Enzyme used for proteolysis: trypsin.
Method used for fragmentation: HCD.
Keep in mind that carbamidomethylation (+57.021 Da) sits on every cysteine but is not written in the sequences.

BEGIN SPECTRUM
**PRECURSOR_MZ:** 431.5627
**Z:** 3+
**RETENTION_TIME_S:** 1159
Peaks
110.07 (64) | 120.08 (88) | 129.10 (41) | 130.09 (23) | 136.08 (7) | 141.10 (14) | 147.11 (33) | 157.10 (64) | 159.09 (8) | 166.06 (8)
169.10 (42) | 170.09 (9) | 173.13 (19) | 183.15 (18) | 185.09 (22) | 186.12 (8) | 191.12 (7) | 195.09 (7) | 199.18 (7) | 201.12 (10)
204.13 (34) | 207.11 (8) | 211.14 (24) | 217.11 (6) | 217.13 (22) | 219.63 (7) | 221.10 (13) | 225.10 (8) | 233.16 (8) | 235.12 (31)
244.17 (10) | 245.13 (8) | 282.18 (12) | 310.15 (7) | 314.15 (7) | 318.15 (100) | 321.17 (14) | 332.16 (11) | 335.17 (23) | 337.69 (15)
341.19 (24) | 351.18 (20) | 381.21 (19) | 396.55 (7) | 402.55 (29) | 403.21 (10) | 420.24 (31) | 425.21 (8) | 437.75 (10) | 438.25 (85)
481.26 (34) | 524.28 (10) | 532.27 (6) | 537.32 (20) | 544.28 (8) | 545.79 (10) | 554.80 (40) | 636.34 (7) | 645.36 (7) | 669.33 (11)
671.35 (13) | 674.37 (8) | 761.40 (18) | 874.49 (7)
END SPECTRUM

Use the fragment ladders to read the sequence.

The precursor's neutral mass is 1291.666 Da, given m/z 431.5627 and charge 3+.

The y series goes from the C-terminus, and its starting value is water plus a proton (19.018):
y1 147.11: +128.09 = K
y2 204.13: +57.02 = G
y3 341.19: +137.06 = H
y4 438.25: +97.06 = P
y5 537.32: +99.07 = V
y6 674.37: +137.05 = H
y7 761.40: +87.03 = S
y8 874.49: +113.09 = L/I
Subtracting the last y ion from MH+: 418.18 = residues not identified by this step

Here is the b series, read from the N-terminus and starting from a proton (1.007):
b2 185.09: +184.08 = a mass that would fit P + S
b3 332.16: +147.07 = F
b5 532.27: +200.11 = a mass that would fit L/I + S, or T + V

Joining the ladders at b 332.16 and y 874.49: 87.03 = S

These singly charged ions give only part of the sequence: [gap 184.08]FSLSHVPHGK. L = Leu or Ile.

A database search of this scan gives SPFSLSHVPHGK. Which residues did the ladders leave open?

184.08: SP, 184.085 by calculation
Its calculated mass is 1291.667 Da, and the precursor gives 1291.666.

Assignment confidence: 99%
Matched peaks: 147.11 = y1; 204.13 = y2; 341.19 = y3; 438.25 = y4; 219.63 = y4^2; 537.32 = y5; 674.37 = y6; 337.69 = y6^2; 761.40 = y7; 381.21 = y7^2; 874.49 = y8; 437.75 = y8^2; 481.26 = y9^2; 554.80 = y10^2; 402.55 = y11^3; 185.09 = b2; 332.16 = b3; 532.27 = b5; 129.10 = y1-H2O; 130.09 = y1-NH3; 186.12 = y2-H2O; 420.24 = y4-H2O; 545.79 = y10-H2O^2; 314.15 = b3-H2O; 157.10 = a2; 173.13 = SL-CO internal; 195.09 = HG internal; 201.12 = SL internal; 217.13 = PF-CO internal; 225.10 = SH internal; 235.12 = PH internal; 245.13 = PF internal; 425.21 = SLSH internal; 669.33 = PFSLSH internal; 110.07 = imm. H; 120.08 = imm. F